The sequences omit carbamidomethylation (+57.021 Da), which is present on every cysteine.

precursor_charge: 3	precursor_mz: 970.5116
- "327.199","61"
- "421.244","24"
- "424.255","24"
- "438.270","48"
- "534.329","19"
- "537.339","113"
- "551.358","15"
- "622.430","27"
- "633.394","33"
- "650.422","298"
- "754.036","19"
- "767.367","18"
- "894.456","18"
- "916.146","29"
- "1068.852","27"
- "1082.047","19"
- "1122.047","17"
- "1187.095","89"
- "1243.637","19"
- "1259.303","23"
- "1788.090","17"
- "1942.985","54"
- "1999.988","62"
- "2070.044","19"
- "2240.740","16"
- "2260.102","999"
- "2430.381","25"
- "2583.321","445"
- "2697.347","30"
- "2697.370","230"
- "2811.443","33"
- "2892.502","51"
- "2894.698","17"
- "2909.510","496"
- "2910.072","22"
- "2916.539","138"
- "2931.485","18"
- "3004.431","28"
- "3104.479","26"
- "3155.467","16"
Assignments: 767.367 y8, 1999.988 y19, 2260.102 y21, 1187.095 y22^2+, 1243.637 y23^2+, 2583.321 y24, 2697.370 y25, 327.199 b3, 424.255 b4, 537.339 b5, 650.422 b6, 1122.047 y21-NH3^2+, 633.394 b6-NH3, 622.430 a6, 2909.510 precursor, 438.270 internal-LNPL
Top hit: VLNPLLPYGPALIEHCLIESGFSGNAK
Match confidence: 90%
Modifications: only the fixed ones
Explained intensity: 81%
Cleavages seen: 7 of 26
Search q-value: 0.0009
Species: Mus musculus
Neutral mass: 2908.513 Da
Residues the ladder does not order: V1-L2, P7-Y8, G9-E19, S20-K27

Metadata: Taxon: Mus musculus. Recorded for this sample: treatment: proximity-dependent biotinylation of Lima1 interactors; extract: anti-biotin antibody enrichment of biotinylated peptides. Proteins were digested with trypsin. The mass spectrometer was timsTOF Pro. Note that fragments of known charge are reported as if singly charged.